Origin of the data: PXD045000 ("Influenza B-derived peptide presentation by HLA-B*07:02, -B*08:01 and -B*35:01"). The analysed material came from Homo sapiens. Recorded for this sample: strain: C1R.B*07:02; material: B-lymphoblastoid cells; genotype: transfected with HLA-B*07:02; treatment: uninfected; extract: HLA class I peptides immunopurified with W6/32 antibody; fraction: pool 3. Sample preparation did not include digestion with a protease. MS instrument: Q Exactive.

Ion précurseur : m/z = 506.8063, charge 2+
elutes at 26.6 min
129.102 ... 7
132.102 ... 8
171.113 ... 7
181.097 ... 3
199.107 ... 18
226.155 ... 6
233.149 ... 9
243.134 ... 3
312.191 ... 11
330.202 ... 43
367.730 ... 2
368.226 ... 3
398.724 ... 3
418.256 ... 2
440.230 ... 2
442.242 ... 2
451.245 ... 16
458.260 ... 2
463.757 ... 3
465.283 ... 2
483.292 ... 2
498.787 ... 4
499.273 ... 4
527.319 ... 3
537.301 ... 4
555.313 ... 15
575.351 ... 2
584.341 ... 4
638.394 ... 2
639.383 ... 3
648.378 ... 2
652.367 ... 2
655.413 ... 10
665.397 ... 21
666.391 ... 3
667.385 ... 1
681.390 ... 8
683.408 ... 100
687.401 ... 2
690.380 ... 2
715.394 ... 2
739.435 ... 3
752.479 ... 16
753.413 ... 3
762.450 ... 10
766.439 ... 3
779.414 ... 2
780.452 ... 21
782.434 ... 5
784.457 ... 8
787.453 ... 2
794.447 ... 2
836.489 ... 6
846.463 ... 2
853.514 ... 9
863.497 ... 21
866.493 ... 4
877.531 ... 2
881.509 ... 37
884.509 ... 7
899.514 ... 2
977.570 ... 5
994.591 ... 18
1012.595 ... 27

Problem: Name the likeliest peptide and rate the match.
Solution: KPKETVPTL
Posterior probability: 99%

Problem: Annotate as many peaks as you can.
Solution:
b6	683.408
y3	330.202
b8	881.509
b8-18	863.497
b6-18	665.397
PT internal	199.107
PKETV internal	555.313
y3-18	312.191
b7-18	762.450
a6	655.413
a8	853.514
y2	233.149
y1	132.102
PT-28 internal	171.113
y8	884.509
b2	226.155
b5	584.341
y8-18	866.493
PT-18 internal	181.097
PKETVP internal	652.367
b4	483.292
KETV internal	458.260
y7	787.453
b4-18	465.283

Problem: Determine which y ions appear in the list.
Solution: y1, y2, y3, y7 and y8.

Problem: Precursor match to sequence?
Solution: Calculated m/z: 506.8055; error: +1.6 ppm.

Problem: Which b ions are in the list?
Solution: b2, b4, b5, b6 and b8.

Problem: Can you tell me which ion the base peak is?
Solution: m/z 683.408: b6, the first 6 residues (KPKETV), charge 1+.